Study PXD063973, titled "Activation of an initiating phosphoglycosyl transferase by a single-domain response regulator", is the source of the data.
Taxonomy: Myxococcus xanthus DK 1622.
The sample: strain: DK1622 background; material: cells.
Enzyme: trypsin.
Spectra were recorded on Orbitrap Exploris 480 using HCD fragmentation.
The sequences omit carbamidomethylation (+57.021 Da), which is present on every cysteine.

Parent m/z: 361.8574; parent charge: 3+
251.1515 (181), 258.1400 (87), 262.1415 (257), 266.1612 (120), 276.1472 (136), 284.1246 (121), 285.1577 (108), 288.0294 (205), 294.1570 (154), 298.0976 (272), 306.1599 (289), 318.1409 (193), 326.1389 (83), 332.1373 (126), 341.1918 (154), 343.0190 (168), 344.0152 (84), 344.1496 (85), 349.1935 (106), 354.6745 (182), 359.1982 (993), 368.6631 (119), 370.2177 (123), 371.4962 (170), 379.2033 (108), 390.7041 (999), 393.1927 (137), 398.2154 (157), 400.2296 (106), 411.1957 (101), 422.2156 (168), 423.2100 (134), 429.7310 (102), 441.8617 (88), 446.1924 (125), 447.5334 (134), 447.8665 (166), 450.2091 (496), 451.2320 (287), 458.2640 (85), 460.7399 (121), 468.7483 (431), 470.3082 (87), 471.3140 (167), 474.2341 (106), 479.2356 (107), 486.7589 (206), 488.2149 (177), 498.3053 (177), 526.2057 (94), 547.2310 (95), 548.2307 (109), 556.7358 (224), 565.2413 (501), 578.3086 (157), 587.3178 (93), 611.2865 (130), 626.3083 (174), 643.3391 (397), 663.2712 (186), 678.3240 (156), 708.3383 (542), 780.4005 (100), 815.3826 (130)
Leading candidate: FGVHGQVPDK (confidence 99%)
Bond coverage: 6 of 9
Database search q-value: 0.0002
Source protein: 1-acyl-sn-glycerol-3-phosphate acyltransferase (MXAN_3969, Q1D5C4)
Position in protein: 66-75
Measured neutral mass: 1082.550 Da
Order not shown by the fragments: G2-V3, G5-Q6, D9-K10
Fragment ions: 262.14 y2; 285.16 internal GQV; 294.16 internal GVH; 354.67 b7-NH3++; 359.20 y3; 390.70 y7++; 422.22 internal VHGQ; 423.21 b4-H2O; 458.26 y4; 468.75 y9++; 626.31 b6; 643.34 y6; 708.34 b7-NH3; 780.40 y7
Another precursor seems to contribute: TDLHCHLDGSMR, charge 4, m/z 361.16; its peaks: 306.16 y2; 393.19 y3; 565.24 y5; 678.32 y6; 815.38 y7